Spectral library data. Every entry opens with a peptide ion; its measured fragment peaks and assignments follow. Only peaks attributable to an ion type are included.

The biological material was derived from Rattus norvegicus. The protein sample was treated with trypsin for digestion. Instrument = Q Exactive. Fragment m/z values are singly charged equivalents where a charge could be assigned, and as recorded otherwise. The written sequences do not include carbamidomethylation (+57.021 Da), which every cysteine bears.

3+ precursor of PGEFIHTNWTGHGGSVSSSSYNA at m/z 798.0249
187.071 / 47 = y2-NH3
204.098 / 43 = y2
284.123 / 43 = b3
431.191 / 68 = b4
544.274 / 29 = b5
583.264 / 23 = b10-H2O^2+
681.333 / 48 = b6
782.372 / 31 = b7
896.418 / 23 = b8
1377.623 / 25 = b12
1491.665 / 29 = b14
1560.698 / 100 = b15-H2O
1578.698 / 60 = b15
1659.762 / 61 = b16-H2O
1677.774 / 51 = b16
1746.798 / 52 = b17-H2O
1833.821 / 30 = b18-H2O
1920.854 / 45 = b19-H2O
2007.883 / 61 = b20-H2O
Reliability: confident